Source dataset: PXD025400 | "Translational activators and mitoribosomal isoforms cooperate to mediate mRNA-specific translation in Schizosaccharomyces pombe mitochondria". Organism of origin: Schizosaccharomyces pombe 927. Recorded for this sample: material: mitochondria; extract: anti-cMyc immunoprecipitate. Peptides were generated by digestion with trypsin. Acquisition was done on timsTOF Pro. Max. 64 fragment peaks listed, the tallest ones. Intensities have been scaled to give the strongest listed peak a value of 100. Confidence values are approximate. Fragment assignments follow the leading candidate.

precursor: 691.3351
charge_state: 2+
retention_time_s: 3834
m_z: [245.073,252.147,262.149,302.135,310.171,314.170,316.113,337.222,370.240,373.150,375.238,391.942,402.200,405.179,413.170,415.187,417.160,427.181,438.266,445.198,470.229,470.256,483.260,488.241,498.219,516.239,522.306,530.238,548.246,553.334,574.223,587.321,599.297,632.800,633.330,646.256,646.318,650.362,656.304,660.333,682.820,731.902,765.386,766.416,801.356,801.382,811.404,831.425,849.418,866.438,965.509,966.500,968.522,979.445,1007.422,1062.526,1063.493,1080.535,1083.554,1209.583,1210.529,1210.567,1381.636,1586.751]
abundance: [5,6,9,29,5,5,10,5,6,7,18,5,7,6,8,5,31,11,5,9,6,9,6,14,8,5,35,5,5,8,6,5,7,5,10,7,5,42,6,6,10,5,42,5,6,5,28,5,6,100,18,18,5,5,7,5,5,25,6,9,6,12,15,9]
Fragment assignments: 262.149: y2 +SR | 375.238: y3 +L | 522.306: y4 +F | 650.362: y5 +Q | 765.386: y6 +D | 866.438: y7 +T | 965.509: y8 +V | 483.260: y8++ | 1080.535: y9 +D | 1209.583: y10 +E | 302.135: b3 +TAE | 417.160: b4 +D | 516.239: b5 +V | 1007.422: b9 | 633.330: y5-NH3 | 849.418: y7-NH3 | 1062.526: y9-H2O | 1063.493: y9-NH3 | 498.219: b5-H2O | 979.445: a9 | 682.820: p-NH3++ | 316.113: AED internal
Top hit: TAEDVTDQFLSR - 0.99
Modifications: none
Formula: C58H92N16O23
Monoisotopic mass: 1380.6521 Da
Precursor error: +2.5 ppm
Explained intensity: 58%
Backbone bonds with an ion: 9 of 11
Source protein: Protein kinase domain-containing protein ppk3 (ppk3, O13733)
Position in protein: 516-527
Measured neutral mass: 1380.656 Da
Order not shown by the fragments: T1-A2, S11-R12